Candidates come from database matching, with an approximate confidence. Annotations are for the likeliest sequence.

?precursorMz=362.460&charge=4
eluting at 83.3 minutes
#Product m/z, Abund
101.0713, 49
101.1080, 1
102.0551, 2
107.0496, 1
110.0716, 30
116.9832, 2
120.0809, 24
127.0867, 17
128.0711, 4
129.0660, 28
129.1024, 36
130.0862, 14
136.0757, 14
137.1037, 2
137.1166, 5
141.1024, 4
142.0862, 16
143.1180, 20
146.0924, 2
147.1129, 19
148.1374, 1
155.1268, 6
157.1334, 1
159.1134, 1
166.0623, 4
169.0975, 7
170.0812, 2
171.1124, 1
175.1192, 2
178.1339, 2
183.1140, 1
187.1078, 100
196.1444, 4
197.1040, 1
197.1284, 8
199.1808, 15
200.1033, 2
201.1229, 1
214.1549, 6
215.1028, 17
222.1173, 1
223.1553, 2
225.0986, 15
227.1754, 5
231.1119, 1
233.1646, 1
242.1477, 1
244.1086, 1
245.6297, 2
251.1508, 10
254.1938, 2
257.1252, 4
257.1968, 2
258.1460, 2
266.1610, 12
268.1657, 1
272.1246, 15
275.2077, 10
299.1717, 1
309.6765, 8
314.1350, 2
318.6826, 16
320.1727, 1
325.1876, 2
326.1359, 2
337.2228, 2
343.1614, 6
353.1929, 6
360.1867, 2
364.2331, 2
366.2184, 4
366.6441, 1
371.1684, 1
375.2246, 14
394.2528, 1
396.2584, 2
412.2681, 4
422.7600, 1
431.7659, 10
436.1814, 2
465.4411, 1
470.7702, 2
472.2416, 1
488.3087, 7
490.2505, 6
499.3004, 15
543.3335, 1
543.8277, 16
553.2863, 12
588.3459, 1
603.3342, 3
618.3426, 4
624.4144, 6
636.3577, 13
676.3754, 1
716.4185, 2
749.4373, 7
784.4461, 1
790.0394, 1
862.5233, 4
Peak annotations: 147.1129: y1 +K, 275.2077: y2 +K, 412.2681: y3 +H, 499.3004: y4 +S, 636.3577: y5 +H, 318.6826: y5 2+, 749.4373: y6 +L, 375.2246: y6 2+, 862.5233: y7 +L, 431.7659: y7 2+, 488.3087: y8 2+ +I, 215.1028: b2 +DV, 272.1246: b3 +G, 343.1614: b4 +A, 129.1024: y1-H2O, 130.0862: y1-NH3, 257.1968: y2-H2O, 618.3426: y5-H2O, 309.6765: y5-H2O 2+, 366.2184: y6-H2O 2+, 422.7600: y7-H2O 2+, 543.3335: y9-H2O 2+, 543.8277: y9-NH3 2+, 187.1078: a2, 129.0660: internal GA, 197.1040: internal HS-CO, 199.1808: internal IL-CO, 200.1033: internal AQ, 214.1549: internal QI-CO, 223.1553: internal LH-CO, 225.0986: internal HS, 227.1754: internal IL, 242.1477: internal QI, 251.1508: internal LH, 257.1252: internal GAQ, 266.1610: internal HK, 353.1929: internal SHK, 364.2331: internal LLH, 490.2505: internal HSHK, 101.0713: Imm-Q, 101.1080: Imm-K, 110.0716: Imm-H
Putative IDs:
1) DVGAQILLHSHKK selected as M+1 - 70%
2) DVGAQ(+0.98)ILLHSHKK - 15%
Source protein: Cytosolic non-specific dipeptidase (CNDP2, Q96KP4)
Taxon: Homo sapiens
Observed mass: 1445.811 Da (M+1 peak)

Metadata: Origin (species): Homo sapiens. Conditions of this sample: material: formalin-fixed paraffin-embedded tumor tissue; clinical group: diffuse large B-cell lymphoma; mixed: patient tumor and super-SILAC cell line standard; extract: tryptic peptides, strong anion exchange fractionation. Protease used: trypsin. Fragmented using HCD.